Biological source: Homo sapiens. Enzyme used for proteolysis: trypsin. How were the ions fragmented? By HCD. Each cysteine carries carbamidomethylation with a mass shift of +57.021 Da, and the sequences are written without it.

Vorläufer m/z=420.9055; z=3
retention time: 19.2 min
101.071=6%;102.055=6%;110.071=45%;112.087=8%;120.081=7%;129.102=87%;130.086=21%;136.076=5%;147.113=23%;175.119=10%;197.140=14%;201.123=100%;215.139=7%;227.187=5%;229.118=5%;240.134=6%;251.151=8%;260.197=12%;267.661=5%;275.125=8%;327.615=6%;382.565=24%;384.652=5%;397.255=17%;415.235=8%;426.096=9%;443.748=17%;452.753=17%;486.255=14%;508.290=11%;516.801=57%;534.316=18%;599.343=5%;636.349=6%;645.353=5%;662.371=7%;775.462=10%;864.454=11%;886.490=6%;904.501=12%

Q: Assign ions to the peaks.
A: {"201.123": "a2", "129.102": "y1-H2O", "516.801": "y8^2+", "110.071": "immonium H", "382.565": "y9^3+", "147.113": "y1", "130.086": "y1-NH3", "534.316": "y4", "452.753": "y7^2+", "443.748": "y7-H2O^2+", "397.255": "y3", "486.255": "b4", "904.501": "y7", "260.197": "y2", "864.454": "b7", "508.290": "y8-NH3^2+", "775.462": "y6", "275.125": "int. HH", "251.151": "int. HL", "415.235": "precursor-NH3^3+", "662.371": "y5", "886.490": "y7-H2O", "101.071": "immonium Q", "102.055": "immonium E", "267.661": "y4^2+", "229.118": "b2", "645.353": "y5-NH3", "599.343": "b5"}

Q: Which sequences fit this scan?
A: DLKEIQHHLK
Match confidence: confident